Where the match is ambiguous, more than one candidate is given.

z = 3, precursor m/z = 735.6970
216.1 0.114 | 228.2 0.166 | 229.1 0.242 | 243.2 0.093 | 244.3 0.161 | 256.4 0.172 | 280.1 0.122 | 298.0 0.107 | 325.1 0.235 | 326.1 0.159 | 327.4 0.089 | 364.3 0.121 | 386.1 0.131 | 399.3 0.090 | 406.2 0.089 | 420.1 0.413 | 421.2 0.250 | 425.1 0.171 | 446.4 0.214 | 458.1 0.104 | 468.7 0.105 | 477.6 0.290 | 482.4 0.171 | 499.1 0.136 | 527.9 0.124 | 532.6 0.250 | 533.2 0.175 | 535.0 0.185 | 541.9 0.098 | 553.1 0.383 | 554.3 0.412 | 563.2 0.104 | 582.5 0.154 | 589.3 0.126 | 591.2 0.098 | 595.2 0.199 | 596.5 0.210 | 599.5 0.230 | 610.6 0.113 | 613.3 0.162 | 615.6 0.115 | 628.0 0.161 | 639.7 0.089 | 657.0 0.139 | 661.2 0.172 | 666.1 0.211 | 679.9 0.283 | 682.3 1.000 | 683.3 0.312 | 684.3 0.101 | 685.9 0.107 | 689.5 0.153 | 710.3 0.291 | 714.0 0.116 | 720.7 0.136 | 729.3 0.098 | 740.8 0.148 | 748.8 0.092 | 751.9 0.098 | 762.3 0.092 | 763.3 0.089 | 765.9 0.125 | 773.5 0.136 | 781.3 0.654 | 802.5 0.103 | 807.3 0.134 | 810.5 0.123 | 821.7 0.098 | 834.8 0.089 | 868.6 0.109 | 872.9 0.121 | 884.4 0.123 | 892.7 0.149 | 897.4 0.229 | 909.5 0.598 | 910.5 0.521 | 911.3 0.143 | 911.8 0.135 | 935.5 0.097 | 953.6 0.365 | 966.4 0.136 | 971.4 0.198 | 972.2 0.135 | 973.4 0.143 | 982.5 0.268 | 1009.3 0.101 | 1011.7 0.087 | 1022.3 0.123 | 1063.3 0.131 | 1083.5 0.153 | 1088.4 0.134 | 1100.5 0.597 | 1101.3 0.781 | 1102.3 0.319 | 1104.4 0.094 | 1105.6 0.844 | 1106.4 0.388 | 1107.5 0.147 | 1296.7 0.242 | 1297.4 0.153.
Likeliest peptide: RVPELDSSSEPVQVFDGSTR (confidence 99%)
Chemical formula: C93H149N27O35 | Precursor error: -0.8 ppm
Fragment ions: 682.3 (y_6), 1105.6 (y_10), 781.3 (y_7), 909.5 (y_8), 1100.5 (b_10), 420.1 (y_4), 1106.4 (y_10 M+1), 553.1 (y_10(2+)), 683.3 (y_6 M+1), 710.3 (b_6), 1296.7 (b_12), 599.5 (b_11(2+)), 971.4 (b_9), 482.4 (b_4), 228.2 (a_2), 884.4 (b_8 or b_16-H2O(2+)), 748.8 (y_14(2+)), 399.3 (b_7(2+))

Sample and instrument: The sample was taken from Arabidopsis thaliana. Sample details: genotype: DCS5 overexpression (YFP tag); treatment: immunoprecipitation bait DCS5 (YFP tag). Peptides were generated by digestion with trypsin. Measured on Orbitrap Fusion (HCD). Fragment m/z values are accurate only to about 0.5.